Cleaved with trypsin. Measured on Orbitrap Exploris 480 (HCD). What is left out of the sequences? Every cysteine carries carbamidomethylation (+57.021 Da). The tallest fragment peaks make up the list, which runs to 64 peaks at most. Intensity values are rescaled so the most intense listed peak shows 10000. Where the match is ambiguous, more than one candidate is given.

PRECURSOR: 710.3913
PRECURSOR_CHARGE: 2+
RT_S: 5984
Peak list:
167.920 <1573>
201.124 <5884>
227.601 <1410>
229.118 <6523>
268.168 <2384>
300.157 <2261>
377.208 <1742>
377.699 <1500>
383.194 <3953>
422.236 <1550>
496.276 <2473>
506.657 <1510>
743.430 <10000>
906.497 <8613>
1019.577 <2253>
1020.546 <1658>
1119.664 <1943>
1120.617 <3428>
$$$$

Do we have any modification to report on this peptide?
No, nothing to report.

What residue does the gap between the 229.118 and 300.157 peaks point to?
With a residue mass of 71.037, alanine (A) matches the gap of 71.039.

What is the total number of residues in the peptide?
Residue count: 13.

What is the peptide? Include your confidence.
1. DLATLYPLGVETK (0.99)

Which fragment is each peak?
y(3)+	377.208
y(7)+	743.430
y(8)+	906.497
y(9)+	1019.577
y(10)+	1120.617
b(2)+	229.118
b(3)+	300.157
b(4)-H2O+	383.194
b(5)-H2O+	496.276
a(2)+	201.124
int. PLG	268.168

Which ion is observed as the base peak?
The signal at m/z 743.430 corresponds to y(7)+, namely the last 7 residues (PLGVETK), charge 1+.